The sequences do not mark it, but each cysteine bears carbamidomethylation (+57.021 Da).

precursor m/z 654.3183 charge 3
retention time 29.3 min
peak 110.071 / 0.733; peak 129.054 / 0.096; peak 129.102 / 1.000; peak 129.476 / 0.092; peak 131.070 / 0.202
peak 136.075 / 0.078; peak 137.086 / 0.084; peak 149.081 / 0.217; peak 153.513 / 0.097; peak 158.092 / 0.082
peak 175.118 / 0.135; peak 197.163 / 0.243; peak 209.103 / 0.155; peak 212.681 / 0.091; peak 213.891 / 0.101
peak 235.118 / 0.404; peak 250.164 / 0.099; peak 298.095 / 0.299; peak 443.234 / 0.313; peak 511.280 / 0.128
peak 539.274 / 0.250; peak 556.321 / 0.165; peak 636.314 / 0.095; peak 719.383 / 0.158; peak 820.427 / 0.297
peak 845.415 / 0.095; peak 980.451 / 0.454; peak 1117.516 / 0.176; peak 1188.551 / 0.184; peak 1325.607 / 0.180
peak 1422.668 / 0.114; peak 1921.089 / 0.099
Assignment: KICHPHAHCTYLGPNR [99%]
Elemental formula: C84H129N29O22S2
Error: +1.1 ppm
Bonds covered: 10 of 15
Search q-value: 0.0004
Precursor neutral mass: 1959.933 Da
Assigned peaks: Imm-H = 110.07, y8+ = 980.45, internal HP = 235.12, y4+ = 443.23, internal CH = 298.10, y7+ = 820.43, b4+ = 539.27, y10+ = 1188.55, y11+ = 1325.61, y9+ = 1117.52, y5+ = 556.32, y6+ = 719.38, internal HA = 209.10, y1+ = 175.12, a4+ = 511.28, y12+ = 1422.67, y1-NH3+ = 158.09, Imm-Y = 136.08

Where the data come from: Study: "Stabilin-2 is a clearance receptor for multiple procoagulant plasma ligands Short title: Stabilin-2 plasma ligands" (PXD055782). The sample was prepared from Homo sapiens. Recorded for this sample: material: cultured cells incubated with human plasma; treatment: human plasma and biotin (TurboID proximity labeling); extract: streptavidin pull-down of biotinylated proteins. Digestion enzyme: trypsin. For these measurements the instrument was Q Exactive and fragmentation was done by HCD.